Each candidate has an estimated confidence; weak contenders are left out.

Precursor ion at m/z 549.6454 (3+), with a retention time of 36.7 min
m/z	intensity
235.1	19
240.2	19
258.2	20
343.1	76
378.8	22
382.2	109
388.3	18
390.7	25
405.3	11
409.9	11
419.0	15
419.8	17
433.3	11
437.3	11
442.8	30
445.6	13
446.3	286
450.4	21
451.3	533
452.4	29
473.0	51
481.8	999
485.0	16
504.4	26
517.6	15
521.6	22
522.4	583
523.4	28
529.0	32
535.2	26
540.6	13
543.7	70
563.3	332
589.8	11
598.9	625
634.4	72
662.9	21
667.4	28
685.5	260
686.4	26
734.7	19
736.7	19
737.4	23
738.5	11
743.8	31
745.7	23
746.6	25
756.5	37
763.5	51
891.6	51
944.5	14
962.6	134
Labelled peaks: 378.8: y4²⁺, 382.2: b4²⁺, 442.8: y5²⁺, 446.3: b5²⁺, 451.3: y1, 452.4: y1 M+1, 473.0: b6-H2O²⁺, 481.8: b6²⁺, 504.4: y2-H2O, 522.4: y2, 523.4: y2 M+1, 563.3: b7²⁺, 598.9: b8²⁺, 634.4: b3, 667.4: y3-H2O, 685.5: y3, 686.4: y3 M+1, 756.5: y4, 763.5: b4, 891.6: b5, 962.6: b6
Peptide candidates: {"[+304.2071]-TEVEQAYAK[+304.2071]": "99%"}
PTMs: a TMTpro tag on the N-terminus and a TMTpro tag on K9; Monoisotopic mass: 1645.9172 Da; Matched intensity: 86%; Protein: Cdc42-interacting protein 4 (TRIP10, Q15642); Residues: 36-44; Protein's organism: Homo sapiens; Measured neutral mass: 1645.914 Da; Residues whose order the peaks leave open: T1-V3

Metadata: organism=Homo sapiens. Proteome integral solubility alteration (PISA) thermal stability assays were used to find proteins whose thermostability changes with calcium, across human cell lysate, yeast lysate and mouse mitochondria. In these runs, HEK293T lysates treated with EGTA, calcium, magnesium or calcium plus magnesium were heated over a 42-62 °C gradient, and the soluble fractions were TMTpro-multiplexed and fractionated. Experimental condition: strain: HEK293T; material: cell lysate, soluble fraction after heating; treatment: thermal gradient 42-62 °C (PISA); fraction: 2. The peptides come from proteins digested with trypsin. Fragment spectra were generated by CID and measured on Orbitrap Eclipse. Fragment m/z values are accurate only to about 0.5.